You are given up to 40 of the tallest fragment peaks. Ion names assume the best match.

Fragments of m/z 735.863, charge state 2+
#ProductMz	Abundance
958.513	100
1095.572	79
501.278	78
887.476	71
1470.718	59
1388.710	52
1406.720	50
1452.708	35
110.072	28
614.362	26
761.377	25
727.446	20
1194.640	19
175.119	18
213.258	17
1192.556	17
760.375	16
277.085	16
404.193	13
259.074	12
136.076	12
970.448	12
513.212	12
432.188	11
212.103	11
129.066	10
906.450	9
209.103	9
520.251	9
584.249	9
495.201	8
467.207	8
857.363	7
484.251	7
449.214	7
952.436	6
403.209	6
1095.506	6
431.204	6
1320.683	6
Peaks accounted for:
175.119 y1 +R
501.278 y5
614.362 y6 +L
727.446 y7 +L
887.476 y8 +C(+57.02)
958.513 y9 +A
1095.572 y10 +H
1194.640 y11 +V
277.085 b2 +EM(+15.99)
513.212 b4 +VH
584.249 b5 +A
857.363 b7 +C(+57.02)L
970.448 b8 +L
484.251 y5-NH3
259.074 b2-H2O
449.214 b4-CH4SO
495.201 b4-H2O
520.251 b5-CH4SO
906.450 b8-CH4SO
952.436 b8-H2O
1470.718 prec
129.066 int GA
209.103 int HA
110.072 immonium H
Proposed peptide: EM(+15.99)VHAC(+57.02)LLPGATR
Estimated probability: 99%
Mods: oxidation on M2 and carbamidomethylation on C6
Matched intensity: 68%
Bond coverage: 8 of 12
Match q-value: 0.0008
Measured neutral mass: 1469.711 Da

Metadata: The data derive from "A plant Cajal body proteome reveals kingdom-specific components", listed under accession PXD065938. The sample is from Nicotiana benthamiana. The study isolates plant Cajal bodies from Nicotiana benthamiana leaves by fluorescence-activated nuclei and particle sorting of coilin-GFP-labelled particles and profiles them by label-free proteomics against nuclear input and negative-control samples. TurboID proximity labelling with Cajal body proteins as baits, against free TurboID, complements the isolated proteome. The deposited runs are search-engine peak list partitions, each pooling spectra from all samples of one experiment. Recorded for this sample: material: leaf; extract: streptavidin-enriched biotinylated proteins; treatment: biotin labelling; method: Q Exactive HF, top7; pooled peak list. Peptides were generated by digestion with trypsin. Fragment m/z values are singly charged equivalents where a charge could be assigned, and as recorded otherwise.